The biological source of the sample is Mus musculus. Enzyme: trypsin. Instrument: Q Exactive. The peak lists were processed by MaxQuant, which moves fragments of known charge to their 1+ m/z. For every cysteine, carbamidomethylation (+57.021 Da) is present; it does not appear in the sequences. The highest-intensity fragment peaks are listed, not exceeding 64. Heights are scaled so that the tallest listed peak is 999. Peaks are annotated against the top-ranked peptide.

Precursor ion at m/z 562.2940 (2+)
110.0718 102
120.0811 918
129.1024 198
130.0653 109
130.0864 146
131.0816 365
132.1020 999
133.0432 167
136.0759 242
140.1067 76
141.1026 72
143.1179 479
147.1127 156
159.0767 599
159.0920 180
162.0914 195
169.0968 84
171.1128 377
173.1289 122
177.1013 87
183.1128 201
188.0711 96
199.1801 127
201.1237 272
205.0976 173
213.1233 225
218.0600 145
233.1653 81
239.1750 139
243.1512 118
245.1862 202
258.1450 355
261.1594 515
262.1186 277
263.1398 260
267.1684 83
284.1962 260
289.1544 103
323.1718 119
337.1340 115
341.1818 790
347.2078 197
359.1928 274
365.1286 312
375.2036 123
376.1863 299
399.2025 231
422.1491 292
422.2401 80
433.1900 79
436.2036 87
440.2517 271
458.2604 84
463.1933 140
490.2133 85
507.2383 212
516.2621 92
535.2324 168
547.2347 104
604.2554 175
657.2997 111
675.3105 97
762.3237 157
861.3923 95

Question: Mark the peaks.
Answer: 132.1020 y1; 120.0811 F immonium; 341.1818 b4-H2O; 159.0767 b2; 131.0816 a2; 258.1450 b3; 365.1286 internal CGF; 422.1491 internal CGFG; 262.1186 internal GFG; 359.1928 b4; 440.2517 b5-H2O; 284.1962 y3-H2O; 245.1862 y2; 133.0432 C(cam) immonium; 375.2036 internal GFGL; 657.2997 b7-H2O; 675.3105 b7; 861.3923 b9-H2O; 458.2604 b5

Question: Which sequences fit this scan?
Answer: SAVTVCGFGLL
Chance of being right: 99%